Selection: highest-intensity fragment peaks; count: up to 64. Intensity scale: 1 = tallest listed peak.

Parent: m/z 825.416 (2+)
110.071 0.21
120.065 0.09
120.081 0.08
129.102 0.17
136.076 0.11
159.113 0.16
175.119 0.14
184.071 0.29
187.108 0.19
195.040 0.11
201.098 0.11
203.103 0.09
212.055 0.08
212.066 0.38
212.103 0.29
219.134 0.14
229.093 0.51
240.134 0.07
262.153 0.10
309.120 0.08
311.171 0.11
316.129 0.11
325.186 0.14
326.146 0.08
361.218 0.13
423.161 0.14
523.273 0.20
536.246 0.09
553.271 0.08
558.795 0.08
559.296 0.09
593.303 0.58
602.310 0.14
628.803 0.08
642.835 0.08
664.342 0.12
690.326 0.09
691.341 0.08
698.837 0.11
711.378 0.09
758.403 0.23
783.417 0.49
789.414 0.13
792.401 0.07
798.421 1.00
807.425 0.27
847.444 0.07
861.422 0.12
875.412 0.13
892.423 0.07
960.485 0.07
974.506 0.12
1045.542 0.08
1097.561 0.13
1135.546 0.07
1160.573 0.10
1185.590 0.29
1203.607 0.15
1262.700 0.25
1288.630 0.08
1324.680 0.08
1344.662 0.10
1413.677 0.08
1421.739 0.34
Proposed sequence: NNPNLTTHPGGVAASVT, good
PTMs: none | Molecular formula: C69H112N22O25 | Theoretical neutral mass: 1648.8169 Da | Matched intensity: 36% | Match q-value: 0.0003 | Precursor neutral mass: 1648.817 Da | Order not fixed by the main ion series: N4-L5, T6-H8, P9-A14
Annotation: 110.071 imm. H, 120.065 y(1), 201.098 a(2), 212.066 b(2)-NH3, 212.103 internal-PGG, 219.134 y(2), 229.093 b(2), 309.120 b(3)-NH3, 311.171 internal-PGGV, 325.186 internal-PNL, 326.146 b(3), 423.161 b(4)-NH3, 536.246 b(5)-NH3, 553.271 b(5), 628.803 b(13)-NH3++, 664.342 internal-PNLTTH, 711.378 y(15)++, 758.403 y(9), 892.423 b(8), 1097.561 y(12), 1324.680 y(14), 1344.662 b(14), 1413.677 b(15)-H2O, 1421.739 y(15)

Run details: Alkaline extraction (pH 12.5), acid precipitation (pH 4.5), resolubilization at pH 7.2, 3 kDa ultrafiltration; DTT/IAA, S-trap trypsin digestion; nanoLC C18 100-min gradient, Orbitrap Exploris 480 DDA. Recorded for this sample: organism: Brassica napus; material: rapeseed protein isolate; extract: alkaline extraction, acid precipitation, soluble at pH 7.2, ultrafiltration 3 kDa. The proteins underwent trypsin digestion. Peptides were fragmented with HCD and the spectra were recorded on Orbitrap Exploris 480.